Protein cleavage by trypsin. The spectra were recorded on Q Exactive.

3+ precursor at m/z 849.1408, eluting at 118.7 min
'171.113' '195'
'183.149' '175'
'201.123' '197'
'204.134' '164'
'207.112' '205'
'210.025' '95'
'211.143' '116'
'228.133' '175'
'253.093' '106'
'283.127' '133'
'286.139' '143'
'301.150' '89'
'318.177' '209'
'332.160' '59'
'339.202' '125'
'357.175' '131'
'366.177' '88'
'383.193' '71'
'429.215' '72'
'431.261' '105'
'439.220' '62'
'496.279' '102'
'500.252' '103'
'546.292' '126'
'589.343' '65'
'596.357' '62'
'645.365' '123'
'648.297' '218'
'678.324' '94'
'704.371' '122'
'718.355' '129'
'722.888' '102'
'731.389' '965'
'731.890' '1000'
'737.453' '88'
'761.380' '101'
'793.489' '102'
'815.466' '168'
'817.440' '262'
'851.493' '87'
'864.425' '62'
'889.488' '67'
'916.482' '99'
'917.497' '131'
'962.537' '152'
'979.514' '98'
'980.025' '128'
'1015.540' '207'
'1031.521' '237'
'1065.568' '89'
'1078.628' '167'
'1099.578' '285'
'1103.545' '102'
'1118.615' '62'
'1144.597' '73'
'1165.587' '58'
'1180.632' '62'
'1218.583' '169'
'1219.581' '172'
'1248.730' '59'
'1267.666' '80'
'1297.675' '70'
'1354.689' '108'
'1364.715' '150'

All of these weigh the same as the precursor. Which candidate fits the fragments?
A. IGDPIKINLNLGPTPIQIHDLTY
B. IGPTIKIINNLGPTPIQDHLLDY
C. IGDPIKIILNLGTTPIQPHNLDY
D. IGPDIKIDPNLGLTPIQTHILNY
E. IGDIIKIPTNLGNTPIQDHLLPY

IGDPIKINLNLGPTPIQIHDLTY, choice A. A count of matched b and y ions gives 15 for A, 1 for B, 7 for C, 4 for D and 2 for E.

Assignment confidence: confident, 99%
Explained peaks:
1099.58,y9
648.30,y5
171.11,b2
1078.63,b10
286.14,b3
283.13,y2
1354.69,y12
496.28,b5
761.38,y6
737.45,b7
851.49,b8
383.19,b4
1297.68,y11
596.36,b11²⁺
1248.73,b12